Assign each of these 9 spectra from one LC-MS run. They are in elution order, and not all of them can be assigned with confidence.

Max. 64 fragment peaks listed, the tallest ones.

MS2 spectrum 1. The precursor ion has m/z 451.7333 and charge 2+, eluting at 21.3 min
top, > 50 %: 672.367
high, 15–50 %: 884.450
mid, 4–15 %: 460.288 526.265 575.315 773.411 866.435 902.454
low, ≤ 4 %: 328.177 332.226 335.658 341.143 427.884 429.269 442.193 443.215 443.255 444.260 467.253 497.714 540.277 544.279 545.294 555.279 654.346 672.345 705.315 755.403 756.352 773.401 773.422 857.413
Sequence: ETPDQGKK
Assignment confidence: 0.99
Close rivals: -
Molecular formula: C37H63N11O15
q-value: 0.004
From protein: Internal (Core) protein (A0A6M4B765)
Cleavage: one end was not made by the enzyme
Identified fragments: [(672.367, "y6"), (575.315, "y5"), (460.288, "y4"), (902.454, "precursor"), (526.265, "internal PDQGK"), (773.411, "y7"), (332.226, "y3"), (756.352, "b7"), (341.143, "internal PDQ"), (328.177, "y6-17^2+"), (755.403, "y7-18"), (443.215, "precursor-17^2+"), (442.193, "internal TPDQ")]

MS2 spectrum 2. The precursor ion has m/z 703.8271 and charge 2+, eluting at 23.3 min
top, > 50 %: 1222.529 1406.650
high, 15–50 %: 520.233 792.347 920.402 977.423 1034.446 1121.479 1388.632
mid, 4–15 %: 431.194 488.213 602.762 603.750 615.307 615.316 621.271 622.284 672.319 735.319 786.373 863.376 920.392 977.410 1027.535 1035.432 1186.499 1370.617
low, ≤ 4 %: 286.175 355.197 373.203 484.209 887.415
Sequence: AITSGGGAGNTC(cam)NAR
Assignment confidence: 0.99
Close rivals: -
Molecular formula: C53H91N21O22S
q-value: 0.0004
Cleavage: one end was not made by the enzyme
Identified fragments: [(1222.529, "y13"), (1406.650, "precursor"), (1121.479, "y12"), (792.347, "y7"), (977.423, "y10"), (1034.446, "y11"), (520.233, "y4"), (920.402, "y9"), (602.762, "y13-18^2+"), (621.271, "y5"), (735.319, "y6"), (863.376, "y8"), (615.307, "b8"), (786.373, "b10"), (672.319, "b9"), (355.197, "b4-18"), (373.203, "b4"), (286.175, "b3"), (887.415, "b11")]

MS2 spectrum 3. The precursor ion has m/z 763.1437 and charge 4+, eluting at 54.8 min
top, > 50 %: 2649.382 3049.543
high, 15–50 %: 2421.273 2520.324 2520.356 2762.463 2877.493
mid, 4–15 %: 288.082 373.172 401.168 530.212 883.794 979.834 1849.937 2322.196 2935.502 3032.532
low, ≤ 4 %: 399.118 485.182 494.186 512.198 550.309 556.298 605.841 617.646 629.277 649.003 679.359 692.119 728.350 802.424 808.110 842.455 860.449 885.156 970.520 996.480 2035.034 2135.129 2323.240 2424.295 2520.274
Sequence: N(deam)GDIEVVTSVGKPAYYEQKPAPDKDVTK
Assignment confidence: 0.85
Close rivals: -
Molecular formula: C135H213N33O47
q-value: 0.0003
Identified fragments: [(2649.382, "y24"), (3049.543, "precursor"), (2762.463, "y25"), (2421.273, "y22"), (2520.324, "y23"), (2877.493, "y26"), (2322.196, "y21"), (883.794, "y24^3+"), (1849.937, "y16"), (401.168, "b4"), (288.082, "b3"), (530.212, "b5"), (373.172, "a4"), (728.350, "b7"), (629.277, "b6"), (970.520, "y9"), (512.198, "b5-18"), (2035.034, "y18"), (802.424, "y7")]

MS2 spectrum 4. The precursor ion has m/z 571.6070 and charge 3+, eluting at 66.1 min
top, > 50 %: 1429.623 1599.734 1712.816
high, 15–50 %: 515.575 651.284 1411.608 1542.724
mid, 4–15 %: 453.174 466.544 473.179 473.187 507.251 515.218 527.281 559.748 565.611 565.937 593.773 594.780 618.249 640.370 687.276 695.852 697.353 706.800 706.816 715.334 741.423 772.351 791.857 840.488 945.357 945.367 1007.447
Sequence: LGIQDLKPDN(deam)ADHEF
Assignment confidence: 0.95
Close rivals: -
Molecular formula: C75H113N19O27
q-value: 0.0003
Identified fragments: [(1712.816, "precursor"), (1599.734, "y14"), (1429.623, "y12"), (1542.724, "y13"), (1411.608, "y12-18"), (651.284, "y11^2+"), (945.357, "y8"), (706.800, "y12-17^2+"), (527.281, "b5"), (618.249, "y5"), (473.179, "y8^2+"), (640.370, "b6"), (593.773, "y10^2+"), (791.857, "y14-17^2+"), (453.174, "internal ADHE"), (565.611, "precursor-18^3+"), (565.937, "precursor-17^3+")]

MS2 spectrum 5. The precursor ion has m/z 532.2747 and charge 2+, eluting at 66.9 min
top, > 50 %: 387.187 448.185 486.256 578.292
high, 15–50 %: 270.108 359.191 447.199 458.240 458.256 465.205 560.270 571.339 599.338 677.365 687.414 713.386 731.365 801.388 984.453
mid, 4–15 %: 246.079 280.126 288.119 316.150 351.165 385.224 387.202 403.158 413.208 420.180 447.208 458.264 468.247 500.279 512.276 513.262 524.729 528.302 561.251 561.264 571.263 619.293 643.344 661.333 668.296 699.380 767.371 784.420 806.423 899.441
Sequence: ASEVVIGGANF
Assignment confidence: 0.99
Close rivals: -
Molecular formula: C47H74N12O16
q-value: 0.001
From protein: Virion protein (A0A6M4B7P5)
Cleavage: one end was not made by the enzyme
Identified fragments: [(486.256, "b5"), (387.187, "b4"), (578.292, "y6"), (448.185, "y5-17"), (677.365, "y7"), (713.386, "b8"), (465.205, "y5"), (599.338, "b6"), (359.191, "a4"), (270.108, "b3-18"), (288.119, "b3"), (561.264, "y6-17"), (316.150, "internal SEV"), (468.247, "b5-18"), (280.126, "y2"), (351.165, "y3"), (784.420, "b9")]

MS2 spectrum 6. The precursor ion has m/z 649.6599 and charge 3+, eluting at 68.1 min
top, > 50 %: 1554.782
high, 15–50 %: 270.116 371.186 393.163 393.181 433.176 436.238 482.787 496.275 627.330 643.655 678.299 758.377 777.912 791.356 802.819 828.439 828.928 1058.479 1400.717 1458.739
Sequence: QYTPGFPGDLIEDGPK(cam)R
Assignment confidence: 0.35
Close rivals: -
Identified fragments: [(1554.782, "y14"), (1400.717, "y12"), (627.330, "y11^2+"), (643.655, "precursor-18^3+"), (777.912, "y14^2+"), (1058.479, "b10-18"), (393.181, "b3"), (828.439, "y15^2+"), (436.238, "y7^2+"), (496.275, "internal PGDLI"), (371.186, "y6-17^2+"), (758.377, "y6")]

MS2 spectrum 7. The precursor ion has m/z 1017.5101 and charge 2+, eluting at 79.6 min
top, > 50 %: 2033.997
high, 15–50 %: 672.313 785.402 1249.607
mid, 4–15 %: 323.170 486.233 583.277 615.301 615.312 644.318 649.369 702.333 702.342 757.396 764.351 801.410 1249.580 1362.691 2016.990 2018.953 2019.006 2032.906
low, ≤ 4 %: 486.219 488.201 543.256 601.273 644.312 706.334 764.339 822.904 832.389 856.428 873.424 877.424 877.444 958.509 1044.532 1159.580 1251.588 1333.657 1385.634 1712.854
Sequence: RYLDSETVERLASHW(ox)R
Assignment confidence: 0.25
Close rivals: RYLDSETVERLASH(ox)WR [0.15]
Identified fragments for the leading candidate: [(2033.997, "precursor"), (672.313, "y5"), (785.402, "y6"), (1249.607, "b10"), (1362.691, "b11"), (764.351, "b6"), (583.277, "y4-18"), (601.273, "y4")]

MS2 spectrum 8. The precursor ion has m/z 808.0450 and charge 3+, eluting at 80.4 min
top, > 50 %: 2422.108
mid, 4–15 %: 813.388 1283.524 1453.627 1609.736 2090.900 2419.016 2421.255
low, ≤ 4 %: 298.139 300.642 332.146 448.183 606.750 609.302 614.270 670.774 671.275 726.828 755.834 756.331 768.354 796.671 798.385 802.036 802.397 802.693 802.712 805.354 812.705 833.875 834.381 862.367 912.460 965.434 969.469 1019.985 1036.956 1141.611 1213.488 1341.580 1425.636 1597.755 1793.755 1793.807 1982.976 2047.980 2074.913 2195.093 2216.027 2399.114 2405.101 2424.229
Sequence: RDN(deam)GHQGEWMAGLGVGFNFGGSK
Assignment confidence: 0.75
Close rivals: -
Identified fragments: [(2422.108, "precursor"), (1453.627, "b13"), (1283.524, "b11"), (1609.736, "b15"), (813.388, "y8"), (756.331, "b14^2+ 13C"), (969.469, "y10"), (1425.636, "a13"), (671.275, "b12^2+ 13C"), (755.834, "b14^2+"), (2074.913, "b19"), (670.774, "b12^2+"), (834.381, "b16^2+ 13C"), (606.750, "b10^2+"), (912.460, "y9"), (448.183, "b8^2+"), (609.302, "y6"), (833.875, "b16^2+"), (805.354, "b15^2+"), (802.036, "precursor-18^3+")]

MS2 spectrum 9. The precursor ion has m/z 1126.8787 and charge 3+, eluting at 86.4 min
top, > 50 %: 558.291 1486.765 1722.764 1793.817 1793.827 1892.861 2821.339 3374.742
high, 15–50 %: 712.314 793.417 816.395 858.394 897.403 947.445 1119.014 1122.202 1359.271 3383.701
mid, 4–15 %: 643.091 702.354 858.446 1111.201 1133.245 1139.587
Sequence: TLGEGLNGTQC(cam)EYLEGAVPNE(me)FTLNVPQADK
Assignment confidence: 0.35
Close rivals: -
Identified fragments: [(1486.765, "y13"), (558.291, "y5"), (1722.764, "b16"), (1892.861, "b18"), (2821.339, "b26"), (1793.817, "b17"), (793.417, "y14^2+")]

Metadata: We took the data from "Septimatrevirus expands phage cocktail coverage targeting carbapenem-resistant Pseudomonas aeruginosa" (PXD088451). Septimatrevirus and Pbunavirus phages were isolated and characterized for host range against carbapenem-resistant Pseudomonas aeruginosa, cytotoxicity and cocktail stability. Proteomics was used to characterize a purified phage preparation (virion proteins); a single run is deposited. Proteolysis was carried out with trypsin. The mass spectrometer was timsTOF HT.